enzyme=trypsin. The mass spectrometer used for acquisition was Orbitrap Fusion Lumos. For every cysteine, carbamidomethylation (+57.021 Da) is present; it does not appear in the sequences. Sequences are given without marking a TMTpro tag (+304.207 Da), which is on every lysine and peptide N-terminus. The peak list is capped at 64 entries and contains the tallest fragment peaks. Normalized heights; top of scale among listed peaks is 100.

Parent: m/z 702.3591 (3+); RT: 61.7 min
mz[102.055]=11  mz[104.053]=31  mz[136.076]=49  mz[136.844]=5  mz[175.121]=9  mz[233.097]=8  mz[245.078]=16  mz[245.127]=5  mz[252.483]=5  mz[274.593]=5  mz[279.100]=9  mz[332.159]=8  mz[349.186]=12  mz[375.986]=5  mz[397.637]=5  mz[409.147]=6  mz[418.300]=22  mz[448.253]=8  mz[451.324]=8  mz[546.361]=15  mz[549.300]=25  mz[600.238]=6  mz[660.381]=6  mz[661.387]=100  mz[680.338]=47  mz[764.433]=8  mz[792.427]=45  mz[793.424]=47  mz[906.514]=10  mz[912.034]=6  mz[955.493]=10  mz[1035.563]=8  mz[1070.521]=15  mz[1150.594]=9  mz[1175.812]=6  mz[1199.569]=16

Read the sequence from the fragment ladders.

The precursor m/z of 702.3591 at charge 3+ translates to a neutral mass of 2104.055 Da.

y-ion ladder, read starting at the C-terminus, from H2O plus a proton (19.018):
y1 175.121: +156.103 = R
y3 349.186: +174.065 = tentatively S + S
y4 448.253: +99.067 = V
y5 549.300: +101.047 = T
y6 680.338: +131.038 = M
y7 793.424: +113.086 = L/I
y8 906.514: +113.090 = L/I
y9 1035.563: +129.049 = E
y10 1150.594: +115.031 = D
From the last y ion up to MH+: 954.47 = residues left unassigned

We read the b series from the N-terminus, starting from a proton (1.007):
b1 418.300: +417.293 = L/I with the terminal +304.21
b2 546.361: +128.061 = Q
b3 661.387: +115.026 = D
b4 792.427: +131.040 = M
b5 955.493: +163.066 = Y
b6 1070.521: +115.028 = D
b7 1199.569: +129.048 = E

The steps fix LQDMYDELLMTV{174.065}R, where a mass stands for residues that they leave open. L is written for L/I.

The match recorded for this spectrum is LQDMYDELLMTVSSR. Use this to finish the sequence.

SS weighs 174.064, for the gap of 174.065.
Calculated mass 2104.051 Da; observed 2104.055 Da.

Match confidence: 0.99
Matched peaks: 661.387 (b3), 136.076 (immonium Y), 793.424 (y7), 680.338 (y6), 792.427 (b4), 104.053 (immonium M), 549.300 (y5), 418.300 (b1), 1199.569 (b7), 245.078 (int. DE), 546.361 (b2), 1070.521 (b6), 349.186 (y3), 102.055 (immonium E), 906.514 (y8), 955.493 (b5), 279.100 (int. YD), 175.121 (y1), 1150.594 (y10), 448.253 (y4), 1035.563 (y9), 332.159 (y3-NH3), 233.097 (int. MT), 764.433 (a4), 245.127 (y2-NH3)